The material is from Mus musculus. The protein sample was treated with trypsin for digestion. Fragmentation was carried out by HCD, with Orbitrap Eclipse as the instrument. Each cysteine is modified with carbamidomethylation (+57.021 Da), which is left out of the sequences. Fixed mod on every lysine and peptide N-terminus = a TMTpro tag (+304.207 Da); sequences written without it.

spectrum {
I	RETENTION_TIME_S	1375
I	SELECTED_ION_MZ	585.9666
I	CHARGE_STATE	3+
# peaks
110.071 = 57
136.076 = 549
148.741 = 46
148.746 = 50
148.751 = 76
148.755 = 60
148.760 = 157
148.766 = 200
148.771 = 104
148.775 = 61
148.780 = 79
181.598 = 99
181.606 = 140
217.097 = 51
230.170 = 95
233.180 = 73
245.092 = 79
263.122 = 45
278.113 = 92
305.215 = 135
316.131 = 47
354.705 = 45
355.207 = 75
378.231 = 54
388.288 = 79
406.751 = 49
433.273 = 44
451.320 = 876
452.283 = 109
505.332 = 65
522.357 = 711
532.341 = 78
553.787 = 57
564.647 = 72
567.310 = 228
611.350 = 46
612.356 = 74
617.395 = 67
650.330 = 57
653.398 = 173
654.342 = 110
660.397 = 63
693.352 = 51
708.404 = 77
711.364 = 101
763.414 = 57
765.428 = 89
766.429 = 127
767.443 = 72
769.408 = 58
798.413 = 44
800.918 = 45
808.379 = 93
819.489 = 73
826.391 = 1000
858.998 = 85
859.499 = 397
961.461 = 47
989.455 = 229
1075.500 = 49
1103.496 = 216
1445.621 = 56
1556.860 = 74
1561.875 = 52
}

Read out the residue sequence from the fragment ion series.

With m/z 585.9666 and charge 3+, the precursor has a neutral mass of 1754.878 Da.

Here is the y series, read from the C-terminus and starting from water plus a proton (19.018):
y1 451.320: +432.302 = K(+304.21)
y2 522.357: +71.037 = A
y3 653.398: +131.041 = M
y4 767.443: +114.045 = N
Delta mass, final y ion to intact peptide (MH+): 988.44 = an unassigned stretch

b series, read from the N-terminus, beginning at a proton (1.007):
b1 452.283: +451.276 = F with the terminal +304.21
b2 567.310: +115.027 = D
b3 654.342: +87.032 = S
b4 711.364: +57.022 = G
b5 826.391: +115.027 = D
b6 989.455: +163.064 = Y
b7 1103.496: +114.041 = N
From the last b ion to the whole peptide (MH+ - H2O): 634.38 = an unassigned stretch

The peptide that matches is FDSGDYNMAK, with a calculated mass of 1754.879 Da.

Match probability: 99%
Assigned peaks:
136.08,imm Y
278.11,int(YN)
305.22,cleaved tag
451.32,y1
452.28,b1
505.33,y2-NH3
522.36,y2
567.31,b2
653.40,y3
654.34,b3
693.35,b4-H2O
711.36,b4
767.44,y4
808.38,b5-H2O
826.39,b5
961.46,a6
989.46,b6
1075.50,a7
1103.50,b7